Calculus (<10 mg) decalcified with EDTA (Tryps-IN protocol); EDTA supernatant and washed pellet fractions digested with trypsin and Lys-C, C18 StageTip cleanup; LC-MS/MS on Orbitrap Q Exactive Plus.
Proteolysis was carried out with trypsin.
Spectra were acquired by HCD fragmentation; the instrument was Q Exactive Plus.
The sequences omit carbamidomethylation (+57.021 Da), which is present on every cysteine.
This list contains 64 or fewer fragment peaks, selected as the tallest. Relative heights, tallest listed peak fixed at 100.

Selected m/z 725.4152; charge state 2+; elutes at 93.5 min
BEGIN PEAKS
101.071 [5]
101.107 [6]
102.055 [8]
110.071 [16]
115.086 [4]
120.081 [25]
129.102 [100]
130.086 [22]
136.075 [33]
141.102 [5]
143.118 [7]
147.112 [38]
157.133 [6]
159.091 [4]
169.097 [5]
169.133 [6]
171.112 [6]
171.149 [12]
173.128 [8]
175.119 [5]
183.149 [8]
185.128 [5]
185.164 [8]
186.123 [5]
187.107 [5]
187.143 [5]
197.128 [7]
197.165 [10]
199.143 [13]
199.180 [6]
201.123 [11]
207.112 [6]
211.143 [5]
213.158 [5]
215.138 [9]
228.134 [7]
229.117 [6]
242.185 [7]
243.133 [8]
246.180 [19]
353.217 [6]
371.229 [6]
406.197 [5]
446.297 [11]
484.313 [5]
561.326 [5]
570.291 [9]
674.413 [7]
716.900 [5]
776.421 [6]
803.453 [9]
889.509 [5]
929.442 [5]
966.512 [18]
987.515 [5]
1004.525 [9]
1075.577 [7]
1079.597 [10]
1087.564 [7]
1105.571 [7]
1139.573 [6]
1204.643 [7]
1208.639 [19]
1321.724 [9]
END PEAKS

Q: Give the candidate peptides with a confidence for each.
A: KLELYQ[+0.9840]LDTVVK, almost certain, 99%

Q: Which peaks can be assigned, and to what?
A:
147.112 → y1+ +K
246.180 → y2+ +V
446.297 → y4+ +TV
561.326 → y5+ +D
674.413 → y6+ +L
803.453 → y7+ +Q[+0.9840]
966.512 → y8+ +Y
1079.597 → y9+ +L
1208.639 → y10+ +E
1321.724 → y11+ +L
242.185 → b2+ +KL
371.229 → b3+ +E
484.313 → b4+ +L
776.421 → b6+ +YQ[+0.9840]
889.509 → b7+ +L
1004.525 → b8+ +D
1105.571 → b9+ +T
1204.643 → b10+ +V
129.102 → y1-H2O+
130.086 → y1-NH3+
353.217 → b3-H2O+
987.515 → b8-NH3+
1087.564 → b9-H2O+
101.107 → a1+
716.900 → precursor-NH3++
171.149 → int. VV-CO
173.128 → int. TV-CO
199.143 → int. VV
201.123 → int. TV
215.138 → int. LE-CO
229.117 → int. LD
243.133 → int. LE
406.197 → int. ELY
102.055 → imm(E)
136.075 → imm(Y)

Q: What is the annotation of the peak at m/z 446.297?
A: m/z 446.297 is due to y4+, that is, the last 4 residues (TVVK), charge 1+.

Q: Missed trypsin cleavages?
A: The missed-cleavage count is 1, with no cut after K1.